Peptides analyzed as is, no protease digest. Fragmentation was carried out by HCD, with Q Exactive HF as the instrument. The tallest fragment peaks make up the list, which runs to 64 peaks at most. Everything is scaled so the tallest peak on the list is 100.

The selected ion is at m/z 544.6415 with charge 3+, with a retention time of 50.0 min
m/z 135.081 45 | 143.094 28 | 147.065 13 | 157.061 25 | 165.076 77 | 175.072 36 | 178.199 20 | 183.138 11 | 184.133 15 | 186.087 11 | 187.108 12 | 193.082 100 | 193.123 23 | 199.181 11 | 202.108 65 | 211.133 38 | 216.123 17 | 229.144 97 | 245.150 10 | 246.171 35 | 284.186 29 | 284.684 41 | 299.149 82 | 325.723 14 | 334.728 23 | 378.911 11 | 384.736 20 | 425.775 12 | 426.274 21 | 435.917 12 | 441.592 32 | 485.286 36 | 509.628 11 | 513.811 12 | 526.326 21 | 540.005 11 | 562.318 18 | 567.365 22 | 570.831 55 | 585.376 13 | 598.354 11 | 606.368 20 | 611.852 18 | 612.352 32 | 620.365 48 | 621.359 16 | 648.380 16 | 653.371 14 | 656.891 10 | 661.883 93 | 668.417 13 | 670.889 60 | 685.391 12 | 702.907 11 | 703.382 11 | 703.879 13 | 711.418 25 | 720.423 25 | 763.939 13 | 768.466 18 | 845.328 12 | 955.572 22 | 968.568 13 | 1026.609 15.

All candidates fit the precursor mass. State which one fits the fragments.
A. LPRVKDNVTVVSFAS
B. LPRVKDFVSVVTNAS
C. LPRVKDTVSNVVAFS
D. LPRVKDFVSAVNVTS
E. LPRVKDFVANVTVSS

E
b and y ions matched to peaks: 1 for A, 2 for B, 1 for C, 2 for D and 9 for E.

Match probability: 99%
Fragment ions: {"y2-H2O+": 175.072, "y2+": 193.082, "b9++": 513.811, "b10-NH3++": 562.318, "b10++": 570.831, "b11-NH3++": 611.852, "b11++": 620.365, "b12-H2O++": 661.883, "b12++": 670.889, "b13-H2O++": 711.418, "b13++": 720.423, "b14++": 763.939, "b8+": 955.572, "b9+": 1026.609}